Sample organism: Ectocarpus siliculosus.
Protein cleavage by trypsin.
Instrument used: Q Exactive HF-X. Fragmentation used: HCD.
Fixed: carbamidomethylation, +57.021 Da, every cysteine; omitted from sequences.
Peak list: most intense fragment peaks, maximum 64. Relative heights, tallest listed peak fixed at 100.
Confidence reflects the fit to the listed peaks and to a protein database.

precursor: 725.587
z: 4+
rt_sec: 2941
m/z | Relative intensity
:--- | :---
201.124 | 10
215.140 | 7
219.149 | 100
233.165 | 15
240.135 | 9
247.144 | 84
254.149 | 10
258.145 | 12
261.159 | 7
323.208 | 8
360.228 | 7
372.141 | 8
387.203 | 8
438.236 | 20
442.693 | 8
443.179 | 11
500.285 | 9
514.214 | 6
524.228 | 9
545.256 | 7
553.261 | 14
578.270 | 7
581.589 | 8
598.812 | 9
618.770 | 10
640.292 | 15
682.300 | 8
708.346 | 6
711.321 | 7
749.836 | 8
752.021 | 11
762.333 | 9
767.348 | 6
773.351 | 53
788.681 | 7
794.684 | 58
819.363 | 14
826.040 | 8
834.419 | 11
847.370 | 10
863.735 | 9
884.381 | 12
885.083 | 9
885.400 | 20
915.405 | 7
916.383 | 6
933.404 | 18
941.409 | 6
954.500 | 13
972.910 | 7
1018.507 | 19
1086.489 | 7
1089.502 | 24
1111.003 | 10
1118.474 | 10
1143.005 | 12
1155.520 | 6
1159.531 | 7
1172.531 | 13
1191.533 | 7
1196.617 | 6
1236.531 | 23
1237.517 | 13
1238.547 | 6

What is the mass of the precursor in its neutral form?
The m/z less the proton mass (1.00728), all multiplied by 4, is 2898.319 Da.

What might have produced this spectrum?
VFISAPPKDDSPM[Oxidation]YVM[Oxidation]GVNHEDYQK
Certainty: 0.99

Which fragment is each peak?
[(201.124, "internal IS"), (219.149, "a2"), (233.165, "internal FI-CO"), (247.144, "b2"), (258.145, "y2-NH3"), (261.159, "internal FI"), (323.208, "internal PPK"), (360.228, "b3"), (438.236, "y3"), (500.285, "b5-H2O"), (545.256, "y9++"), (553.261, "y4"), (581.589, "y14+++"), (618.770, "y10++"), (640.292, "internal PPKDDS"), (682.300, "y5"), (749.836, "y12++"), (762.333, "y19+++"), (794.684, "y20+++"), (819.363, "y6"), (847.370, "y22+++"), (916.383, "y7-NH3"), (933.404, "y7"), (972.910, "y16++"), (1089.502, "y9"), (1111.003, "y19-CH4SO++"), (1143.005, "y19++"), (1159.531, "y20-CH4SO++"), (1172.531, "y10-CH4SO"), (1191.533, "y20++"), (1236.531, "y10")]

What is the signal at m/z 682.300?
At m/z 682.300 the ion is y5, which denotes the last 5 residues (EDYQK), charge 1+.